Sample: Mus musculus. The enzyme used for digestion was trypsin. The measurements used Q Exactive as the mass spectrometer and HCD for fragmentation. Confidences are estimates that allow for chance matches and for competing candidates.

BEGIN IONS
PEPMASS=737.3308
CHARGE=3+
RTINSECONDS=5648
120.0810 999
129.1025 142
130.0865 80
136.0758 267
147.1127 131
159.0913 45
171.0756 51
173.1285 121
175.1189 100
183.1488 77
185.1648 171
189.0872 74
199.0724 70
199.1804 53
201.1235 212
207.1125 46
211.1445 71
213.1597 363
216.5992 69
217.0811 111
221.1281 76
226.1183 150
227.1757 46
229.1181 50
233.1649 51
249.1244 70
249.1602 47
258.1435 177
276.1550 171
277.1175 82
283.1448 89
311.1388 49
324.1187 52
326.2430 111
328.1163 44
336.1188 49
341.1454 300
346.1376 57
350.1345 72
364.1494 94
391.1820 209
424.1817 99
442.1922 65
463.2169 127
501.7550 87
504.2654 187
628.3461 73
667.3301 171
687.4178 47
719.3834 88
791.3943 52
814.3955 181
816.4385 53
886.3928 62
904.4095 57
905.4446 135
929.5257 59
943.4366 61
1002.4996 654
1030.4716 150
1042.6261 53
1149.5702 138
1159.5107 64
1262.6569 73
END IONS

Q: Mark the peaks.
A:
* 147.1127 = y1
* 276.1550 = y2
* 391.1820 = y3
* 504.2654 = y4
* 667.3301 = y5
* 814.3955 = y6
* 943.4366 = y7
* 1030.4716 = y8
* 1159.5107 = y9
* 201.1235 = b2
* 463.2169 = b4
* 904.4095 = b8
* 129.1025 = y1-H2O
* 130.0865 = y1-NH3
* 258.1435 = y2-H2O
* 886.3928 = b8-H2O
* 173.1285 = a2
* 189.0872 = int. DT-CO
* 199.0724 = int. DT-H2O
* 217.0811 = int. DT
* 221.1281 = int. TF-CO
* 226.1183 = int. PQ
* 229.1181 = int. LD
* 249.1244 = int. TF
* 277.1175 = int. FE
* 283.1448 = int. FY-CO
* 311.1388 = int. FY
* 341.1454 = int. DPQ
* 346.1376 = int. DTF-H2O
* 350.1345 = int. SFD
* 364.1494 = int. DTF
* 442.1922 = int. PQDT
* 120.0810 = immonium F
* 136.0758 = immonium Y

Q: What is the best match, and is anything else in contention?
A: ISFDPQDTFESEFYLDEK
Chance of being right: 0.99
Probably co-isolated: VLLFPWTEQSVR/2 at m/z 737.91, with y1 175.1189, b2 213.1597, b3 326.2430, y7 905.4446, y8 1002.4996, y9 1149.5702, y10 1262.6569